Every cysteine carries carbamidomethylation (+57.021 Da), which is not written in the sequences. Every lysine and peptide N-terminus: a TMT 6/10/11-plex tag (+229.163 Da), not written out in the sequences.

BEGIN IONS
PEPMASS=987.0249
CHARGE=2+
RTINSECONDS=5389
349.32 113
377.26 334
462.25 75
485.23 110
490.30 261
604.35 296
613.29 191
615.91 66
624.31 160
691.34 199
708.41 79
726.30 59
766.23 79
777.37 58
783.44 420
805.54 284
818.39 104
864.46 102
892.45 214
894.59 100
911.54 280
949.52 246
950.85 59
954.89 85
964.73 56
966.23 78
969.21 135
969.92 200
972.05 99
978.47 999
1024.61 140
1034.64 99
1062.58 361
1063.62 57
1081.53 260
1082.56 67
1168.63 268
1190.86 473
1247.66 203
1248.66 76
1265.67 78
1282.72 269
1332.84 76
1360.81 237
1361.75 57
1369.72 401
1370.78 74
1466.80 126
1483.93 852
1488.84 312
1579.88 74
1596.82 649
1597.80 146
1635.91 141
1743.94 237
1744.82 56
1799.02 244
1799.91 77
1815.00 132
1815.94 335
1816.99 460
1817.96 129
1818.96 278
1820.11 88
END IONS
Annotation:
485.23 y3 +FYR
613.29 y4 +Q
726.30 y5 +L
783.44 y6 +G
911.54 y7 +Q
1024.61 y8 +L
1081.53 y9 +G
1168.63 y10 +S
1282.72 y11 +N
1369.72 y12 +S
1483.93 y13 +N
1596.82 y14 +L
377.26 b1 +F
490.30 b2 +L
604.35 b3 +N
691.34 b4 +S
805.54 b5 +N
892.45 b6 +S
949.52 b7 +G
1062.58 b8 +L
1190.86 b9 +Q
1247.66 b10 +G
1360.81 b11 +L
1488.84 b12 +Q
1635.91 b13 +F
1799.02 b14 +Y
708.41 y5-18
1265.67 y11-17
1466.80 y13-17
1579.88 y14-17
349.32 a1
462.25 a2
777.37 a5
864.46 a6
1034.64 a8
1332.84 a11
978.47 precursor-18(2+)
1082.56 y9 M+1
1248.66 b10 M+1
1361.75 b11 M+1
1370.78 y12 M+1
1597.80 y14 M+1
1799.91 b14 M+1
Sequences that fit:
1) FLNSNSGLQGLQFYR (99%)
PTMs: only the fixed ones; Elemental formula: C87[13C]4H138N23[15N]O25; Precursor mass error: -0.9 ppm; Explained intensity: 77%; Bond coverage: 14 of 14; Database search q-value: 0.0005; From protein: Mucin-4 (MUC4, Q99102); Position in protein: 4534-4548; Organism: Homo sapiens; Measured neutral mass: 1972.035 Da

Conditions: The material is from Homo sapiens. Recorded for this sample: material: bronchoalveolar lavage fluid supernatant; mixed groups: active TB pretreatment and end of treatment in one TMT set; extract: albumin and IgG depleted, C18 StageTip fractionated peptides; fraction: fraction 9. Cleaved with trypsin. How were the spectra acquired? On Orbitrap Fusion Lumos, using CID. Fragment m/z values are accurate only to about 0.5.